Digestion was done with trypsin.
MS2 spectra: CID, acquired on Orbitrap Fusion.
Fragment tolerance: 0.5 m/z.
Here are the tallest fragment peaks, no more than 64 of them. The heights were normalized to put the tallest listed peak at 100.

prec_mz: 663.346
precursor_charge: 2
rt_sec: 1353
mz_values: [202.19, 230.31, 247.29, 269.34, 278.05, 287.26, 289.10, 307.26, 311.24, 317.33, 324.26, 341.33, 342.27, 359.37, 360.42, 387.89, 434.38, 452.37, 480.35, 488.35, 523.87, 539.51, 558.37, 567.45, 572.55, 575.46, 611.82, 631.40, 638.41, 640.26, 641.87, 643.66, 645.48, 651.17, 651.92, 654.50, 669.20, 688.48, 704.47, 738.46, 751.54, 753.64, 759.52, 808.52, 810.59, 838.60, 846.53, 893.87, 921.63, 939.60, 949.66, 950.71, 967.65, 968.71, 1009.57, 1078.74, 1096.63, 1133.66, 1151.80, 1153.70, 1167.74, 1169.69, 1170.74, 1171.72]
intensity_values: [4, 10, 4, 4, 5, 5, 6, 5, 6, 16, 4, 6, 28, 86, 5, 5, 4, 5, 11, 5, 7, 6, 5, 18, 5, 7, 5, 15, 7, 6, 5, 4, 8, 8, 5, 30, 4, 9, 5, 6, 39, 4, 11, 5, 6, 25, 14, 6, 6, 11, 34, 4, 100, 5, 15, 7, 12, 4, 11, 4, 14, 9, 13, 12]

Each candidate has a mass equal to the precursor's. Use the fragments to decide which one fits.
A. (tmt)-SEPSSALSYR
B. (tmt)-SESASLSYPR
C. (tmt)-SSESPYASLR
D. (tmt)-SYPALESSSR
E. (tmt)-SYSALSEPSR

E - (tmt)-SYSALSEPSR.

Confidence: 99%
Assigned peaks: 317.33 b1, 341.33 y3-H2O, 342.27 y3-NH3, 359.37 y3, 360.42 y3 isotope, 452.37 a2, 480.35 b2, 488.35 y4, 539.51 a3, 558.37 y5-NH3, 567.45 b3, 575.46 y5, 638.41 b4, 654.50 precursor-H2O++, 688.48 y6, 751.54 b5, 759.52 y7, 810.59 a6, 838.60 b6, 846.53 y8, 939.60 a7, 949.66 b7-H2O, 950.71 b7-H2O isotope, 967.65 b7, 968.71 b7 isotope, 1009.57 y9, 1133.66 b9-H2O, 1151.80 b9